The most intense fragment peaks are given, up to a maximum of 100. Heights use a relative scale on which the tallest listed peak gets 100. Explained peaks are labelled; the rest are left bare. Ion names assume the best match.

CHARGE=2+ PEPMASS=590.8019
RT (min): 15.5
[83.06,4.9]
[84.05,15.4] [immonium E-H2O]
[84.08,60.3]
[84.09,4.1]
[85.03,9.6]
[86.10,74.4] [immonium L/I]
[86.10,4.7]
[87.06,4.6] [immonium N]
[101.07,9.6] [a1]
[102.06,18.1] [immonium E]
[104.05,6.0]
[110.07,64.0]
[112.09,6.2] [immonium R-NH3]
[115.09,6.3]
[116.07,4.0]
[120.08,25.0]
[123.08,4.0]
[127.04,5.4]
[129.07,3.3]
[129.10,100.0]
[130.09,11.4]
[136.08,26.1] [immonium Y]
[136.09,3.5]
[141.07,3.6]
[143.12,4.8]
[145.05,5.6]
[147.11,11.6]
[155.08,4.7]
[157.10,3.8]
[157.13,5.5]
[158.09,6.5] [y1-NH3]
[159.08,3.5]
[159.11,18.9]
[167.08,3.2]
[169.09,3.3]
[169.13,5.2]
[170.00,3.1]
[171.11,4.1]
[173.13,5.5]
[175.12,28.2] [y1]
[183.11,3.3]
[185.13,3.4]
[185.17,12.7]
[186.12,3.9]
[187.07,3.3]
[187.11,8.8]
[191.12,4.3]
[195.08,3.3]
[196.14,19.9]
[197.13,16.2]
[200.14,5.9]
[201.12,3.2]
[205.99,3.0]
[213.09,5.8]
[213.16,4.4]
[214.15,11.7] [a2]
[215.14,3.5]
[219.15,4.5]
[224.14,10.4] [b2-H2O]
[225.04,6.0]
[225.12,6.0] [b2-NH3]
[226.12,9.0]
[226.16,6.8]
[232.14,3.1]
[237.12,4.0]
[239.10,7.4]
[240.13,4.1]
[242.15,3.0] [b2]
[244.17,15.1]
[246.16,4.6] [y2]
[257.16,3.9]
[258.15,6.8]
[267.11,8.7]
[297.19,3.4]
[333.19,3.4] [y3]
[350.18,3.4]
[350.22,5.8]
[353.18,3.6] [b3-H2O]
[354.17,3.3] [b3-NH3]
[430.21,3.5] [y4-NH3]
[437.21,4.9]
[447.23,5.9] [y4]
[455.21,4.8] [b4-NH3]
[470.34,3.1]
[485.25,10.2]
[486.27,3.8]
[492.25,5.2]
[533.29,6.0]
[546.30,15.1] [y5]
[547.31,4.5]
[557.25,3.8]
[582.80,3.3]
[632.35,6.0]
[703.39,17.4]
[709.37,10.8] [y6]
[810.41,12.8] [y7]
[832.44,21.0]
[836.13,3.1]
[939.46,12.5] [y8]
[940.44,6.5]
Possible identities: {"QLETYVNSAR": "99%"}
Elemental formula: C50H81N15O18 | Monoisotopic mass: 1179.5884 Da | Explained intensity: 30% | Taxon: Nitrospira moscoviensis | Neutral mass: 1179.589 Da

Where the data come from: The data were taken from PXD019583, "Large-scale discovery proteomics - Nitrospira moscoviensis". The analysed material came from Nitrospira moscoviensis. Sample details: strain: M-1; genome: NZ_CP011801.1; material: cells; medium: NOB mineral salts medium with nitrite; setting: membrane bioreactor, steady state; extract: membrane protein fraction (DDM solubilised). Proteolysis was carried out with trypsin. The data come from Q Exactive.